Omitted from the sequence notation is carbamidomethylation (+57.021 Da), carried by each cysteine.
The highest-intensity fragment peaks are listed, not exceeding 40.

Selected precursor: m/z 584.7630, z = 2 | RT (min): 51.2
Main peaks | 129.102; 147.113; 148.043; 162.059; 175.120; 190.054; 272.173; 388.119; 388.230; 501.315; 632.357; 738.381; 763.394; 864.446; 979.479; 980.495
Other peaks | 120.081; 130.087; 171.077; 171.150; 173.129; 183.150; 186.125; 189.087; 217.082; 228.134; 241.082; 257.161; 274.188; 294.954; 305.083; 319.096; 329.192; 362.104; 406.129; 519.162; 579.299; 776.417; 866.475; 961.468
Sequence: (ac)-M(ox)DTMMLNVR
Assignment confidence: high, 99%
Could also be: none found
Mods: acetylation on the N-terminus and oxidation on M1; Theoretical neutral mass: 1167.5086 Da; Precursor mass error: +2.4 ppm; Bonds covered: 8 of 8; Source protein: Rac GTPase-activating protein 1 (RACGAP1, Q9H0H5); Stretches of unproven order: none
Matched peaks:
a1: 162.059
y1: 175.120
int. DT-CO: 189.087
b1: 190.054
int. DT: 217.082
int. LN: 228.134
b2-CH4SO: 241.082
y2-NH3: 257.161
y2: 274.188
b2: 305.083
b3-H2O: 388.119
y3: 388.230
b3: 406.129
y4: 501.315
b4-H2O: 519.162
y5: 632.357
y6: 763.394
y7: 864.446
y8-H2O: 961.468
y8: 979.479

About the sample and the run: The sample comes from Homo sapiens. enzyme=trypsin. The technique used to fragment the peptides was HCD.